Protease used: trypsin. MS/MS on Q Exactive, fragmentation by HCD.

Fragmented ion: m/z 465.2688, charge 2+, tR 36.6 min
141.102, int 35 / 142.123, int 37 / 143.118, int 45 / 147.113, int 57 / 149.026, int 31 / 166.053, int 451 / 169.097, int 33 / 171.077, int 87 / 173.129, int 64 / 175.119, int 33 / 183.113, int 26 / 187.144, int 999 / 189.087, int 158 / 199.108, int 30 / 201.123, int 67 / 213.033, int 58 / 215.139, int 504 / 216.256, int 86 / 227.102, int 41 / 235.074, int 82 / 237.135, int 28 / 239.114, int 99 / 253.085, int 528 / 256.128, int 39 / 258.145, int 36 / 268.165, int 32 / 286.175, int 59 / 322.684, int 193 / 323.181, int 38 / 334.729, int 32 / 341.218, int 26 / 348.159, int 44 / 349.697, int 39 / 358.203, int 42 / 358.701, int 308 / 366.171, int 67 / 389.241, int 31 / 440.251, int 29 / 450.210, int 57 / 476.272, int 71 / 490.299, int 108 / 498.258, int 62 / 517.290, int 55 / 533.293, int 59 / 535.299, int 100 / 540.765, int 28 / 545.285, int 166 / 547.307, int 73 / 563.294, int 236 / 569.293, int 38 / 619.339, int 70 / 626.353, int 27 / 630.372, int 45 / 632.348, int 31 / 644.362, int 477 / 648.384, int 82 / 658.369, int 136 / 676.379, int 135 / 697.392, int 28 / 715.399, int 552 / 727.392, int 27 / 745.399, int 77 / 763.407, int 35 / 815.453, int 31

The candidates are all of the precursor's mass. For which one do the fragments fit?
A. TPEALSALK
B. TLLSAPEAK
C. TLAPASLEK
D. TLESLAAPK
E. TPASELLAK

Candidate C. Matched b and y ions stand at 2 for A, 5 for B, 10 for C, 4 for D and 2 for E.

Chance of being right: 99%
Peak labels:
| m/z | ion |
|---|---|
| 141.102 | internal-AP-CO |
| 147.113 | y1 |
| 169.097 | internal-AP |
| 173.129 | internal-SL-CO |
| 183.113 | internal-SL-H2O |
| 187.144 | a2 |
| 201.123 | internal-SL |
| 215.139 | b2 |
| 256.128 | internal-PAS |
| 258.145 | y2-H2O |
| 268.165 | b3-H2O |
| 286.175 | b3 |
| 322.684 | y6++ |
| 358.203 | y7++ |
| 389.241 | y3 |
| 476.272 | y4 |
| 498.258 | internal-PASLE |
| 547.307 | y5 |
| 626.353 | y6-H2O |
| 644.362 | y6 |
| 697.392 | y7-H2O |
| 715.399 | y7 |